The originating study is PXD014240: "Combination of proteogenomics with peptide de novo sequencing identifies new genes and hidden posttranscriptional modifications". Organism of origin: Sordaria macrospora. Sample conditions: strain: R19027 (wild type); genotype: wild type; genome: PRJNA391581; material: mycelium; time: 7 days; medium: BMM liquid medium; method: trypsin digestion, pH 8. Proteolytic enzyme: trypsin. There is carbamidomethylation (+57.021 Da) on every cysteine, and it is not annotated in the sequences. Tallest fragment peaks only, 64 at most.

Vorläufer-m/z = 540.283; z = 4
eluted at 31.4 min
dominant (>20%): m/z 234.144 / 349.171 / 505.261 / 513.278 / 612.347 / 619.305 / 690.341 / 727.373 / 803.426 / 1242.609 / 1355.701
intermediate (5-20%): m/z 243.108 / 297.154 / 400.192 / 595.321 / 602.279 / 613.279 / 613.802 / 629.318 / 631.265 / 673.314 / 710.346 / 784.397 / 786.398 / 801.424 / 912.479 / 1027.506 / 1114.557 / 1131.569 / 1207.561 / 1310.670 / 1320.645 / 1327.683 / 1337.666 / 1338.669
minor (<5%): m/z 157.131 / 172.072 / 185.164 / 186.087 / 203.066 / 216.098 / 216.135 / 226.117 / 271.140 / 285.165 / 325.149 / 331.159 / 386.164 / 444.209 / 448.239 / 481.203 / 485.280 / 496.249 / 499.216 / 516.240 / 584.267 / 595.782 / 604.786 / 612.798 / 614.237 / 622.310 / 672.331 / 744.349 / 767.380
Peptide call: QRDIVDGKDSQILANGVDSK (secure)
Modifications: none | Chemical formula: C89H152N28O34 | Monoisotopic mass: 2157.1026 Da | Intensity explained: 80% | Bonds covered: 17 of 19 | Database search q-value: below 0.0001 | Organism: Sordaria macrospora | Residues whose order the peaks leave open: Q1-R2, S19-K20
Assignments: 234.14 is y2 | 349.17 is y3 | 448.24 is y4 | 505.26 is y5 | 619.31 is y6 | 690.34 is y7 | 803.43 is y8 | 285.17 is b2 | 400.19 is b3 | 513.28 is b4 | 612.35 is b5 | 727.37 is b6 | 784.40 is b7 | 912.48 is b8 | 1027.51 is b9 | 1114.56 is b10 | 1242.61 is b11 | 1355.70 is b12 | 216.14 is y2-H2O | 331.16 is y3-H2O | 602.28 is y6-NH3 | 672.33 is y7-H2O | 673.31 is y7-NH3 | 786.40 is y8-NH3 | 496.25 is b4-NH3 | 595.32 is b5-NH3 | 710.35 is b6-NH3 | 612.80 is b11-H2O++ | 1337.67 is b12-H2O | 1338.67 is b12-NH3 | 485.28 is a4 | 172.07 is internal-NG | 186.09 is internal-AN | 203.07 is internal-DS | 216.10 is internal-SQ | 243.11 is internal-ANG | 271.14 is internal-NGV | 386.16 is internal-NGVD | 444.21 is internal-DSQI